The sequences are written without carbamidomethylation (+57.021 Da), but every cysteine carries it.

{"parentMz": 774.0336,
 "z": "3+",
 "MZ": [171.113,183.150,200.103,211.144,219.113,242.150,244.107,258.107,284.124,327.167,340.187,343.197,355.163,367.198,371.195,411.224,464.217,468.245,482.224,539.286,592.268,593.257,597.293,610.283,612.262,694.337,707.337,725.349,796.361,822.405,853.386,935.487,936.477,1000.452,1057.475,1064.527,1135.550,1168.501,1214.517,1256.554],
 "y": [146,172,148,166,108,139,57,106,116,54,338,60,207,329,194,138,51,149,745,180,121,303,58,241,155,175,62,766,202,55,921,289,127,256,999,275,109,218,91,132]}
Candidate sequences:
- IGAEPEGAPLEAQGFGWQN[Deamidated]GYK	99%
Modified residues: deamidation on N19
Molecular formula: C105H150N26O34
Mass error: -0.8 ppm
Observed mass: 2319.079 Da
Order not fixed by the main ion series: I1-G2, G7-A8, G20-K22
Fragment matches: 367.198 y(3); 482.224 y(4); 610.283 y(5); 796.361 y(6); 853.386 y(7); 1000.452 y(8); 1057.475 y(9); 171.113 b(2); 242.150 b(3); 371.195 b(4); 468.245 b(5); 597.293 b(6); 725.349 b(8); 822.405 b(9); 935.487 b(10); 1064.527 b(11); 1135.550 b(12); 464.217 y(4)-18; 593.257 y(5)-17; 1168.501 y(10)-17; 707.337 b(8)-18; 343.197 a(4); 183.150 int. PL-28; 200.103 int. AQ; 211.144 int. PL; 244.107 int. GW; 258.107 int. GAE; 284.124 int. PEG; 340.187 int. PLE; 355.163 int. GAEP; 411.224 int. APLE; 539.286 int. PLEAQ

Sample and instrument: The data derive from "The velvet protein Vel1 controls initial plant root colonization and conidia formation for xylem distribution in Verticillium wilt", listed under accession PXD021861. The sample was taken from Verticillium dahliae JR2. Sample details: strain: JR2; material: mycelium; medium: potato dextrose medium; time: 72 h growth; extract: GFP-Trap affinity pull-down. Protein digestion was performed with trypsin. The mass spectrometer used for acquisition was Q Exactive HF. Where isotope peaks gave a fragment's charge, it was converted to its singly charged m/z.